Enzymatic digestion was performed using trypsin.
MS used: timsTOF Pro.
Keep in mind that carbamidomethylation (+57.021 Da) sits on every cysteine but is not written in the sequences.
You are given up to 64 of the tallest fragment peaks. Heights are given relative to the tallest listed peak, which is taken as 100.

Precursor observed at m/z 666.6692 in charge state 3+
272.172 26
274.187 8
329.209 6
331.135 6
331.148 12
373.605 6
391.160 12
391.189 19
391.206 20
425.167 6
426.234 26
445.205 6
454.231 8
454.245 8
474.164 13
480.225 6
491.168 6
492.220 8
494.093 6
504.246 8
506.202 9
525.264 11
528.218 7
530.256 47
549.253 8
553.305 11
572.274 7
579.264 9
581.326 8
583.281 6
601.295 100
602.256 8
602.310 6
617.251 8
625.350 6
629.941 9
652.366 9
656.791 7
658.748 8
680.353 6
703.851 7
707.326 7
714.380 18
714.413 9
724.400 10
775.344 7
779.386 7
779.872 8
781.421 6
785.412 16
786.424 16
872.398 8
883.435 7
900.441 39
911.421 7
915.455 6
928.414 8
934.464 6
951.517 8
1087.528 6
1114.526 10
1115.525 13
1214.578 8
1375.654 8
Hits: {"VAPGADLVGNGFDALAEEPR": "very likely, 90%"}
Matched intensity: 37% | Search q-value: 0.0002 | Protein: Complement component 6, duplicate 2 (LOC116034818, A0A8D0DE00) | Residues: 273-292 | Observed mass: 1996.986 Da
Interpreted peaks: 272.172 is y2; 391.160 is GFDA internal; 454.231 is PGADL internal; 530.256 is y4; 583.281 is y5-H2O; 601.295 is y5; 714.380 is y6; 785.412 is y7; 900.441 is y8; 934.464 is b11-NH3